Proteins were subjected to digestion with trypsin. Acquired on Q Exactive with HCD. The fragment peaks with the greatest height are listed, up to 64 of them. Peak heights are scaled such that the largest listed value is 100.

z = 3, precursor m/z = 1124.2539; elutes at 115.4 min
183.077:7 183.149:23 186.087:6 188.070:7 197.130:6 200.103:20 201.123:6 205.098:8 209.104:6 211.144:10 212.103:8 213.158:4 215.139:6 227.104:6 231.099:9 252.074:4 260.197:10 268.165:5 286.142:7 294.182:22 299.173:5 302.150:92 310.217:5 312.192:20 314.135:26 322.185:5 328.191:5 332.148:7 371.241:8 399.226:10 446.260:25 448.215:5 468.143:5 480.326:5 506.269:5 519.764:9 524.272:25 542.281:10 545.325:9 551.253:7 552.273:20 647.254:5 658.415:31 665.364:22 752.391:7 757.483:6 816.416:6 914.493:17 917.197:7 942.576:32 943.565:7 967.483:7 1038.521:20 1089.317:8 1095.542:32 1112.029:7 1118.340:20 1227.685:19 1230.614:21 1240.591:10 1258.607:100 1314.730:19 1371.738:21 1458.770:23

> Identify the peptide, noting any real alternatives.
HALTELSTNAGYPITETLSGSGDLGQVLVDAIK (0.99)

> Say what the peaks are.
260.197 is y2 | 446.260 is y4 | 545.325 is y5 | 658.415 is y6 | 757.483 is y7 | 942.576 is y9 | 1227.685 is y12 | 1314.730 is y13 | 1371.738 is y14 | 1458.770 is y15 | 209.104 is b2 | 322.185 is b3 | 552.273 is b5 | 665.364 is b6 | 752.391 is b7 | 967.483 is b9 | 1038.521 is b10 | 519.764 is b10^2 | 1095.542 is b11 | 1258.607 is b12 | 1240.591 is b12-18 | 1230.614 is a12 | 183.149 is int. PI-28 | 186.087 is int. NA | 197.130 is int. LT-18 | 201.123 is int. LS | 211.144 is int. PI | 213.158 is int. VL | 215.139 is int. LT | 231.099 is int. TE | 286.142 is int. GDL | 294.182 is int. PIT-18 | 299.173 is int. LGQ | 312.192 is int. PIT | 399.226 is int. LVDA | 542.281 is int. PITET

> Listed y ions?
y2, y4, y5, y6, y7, y9, y12, y13, y14 and y15.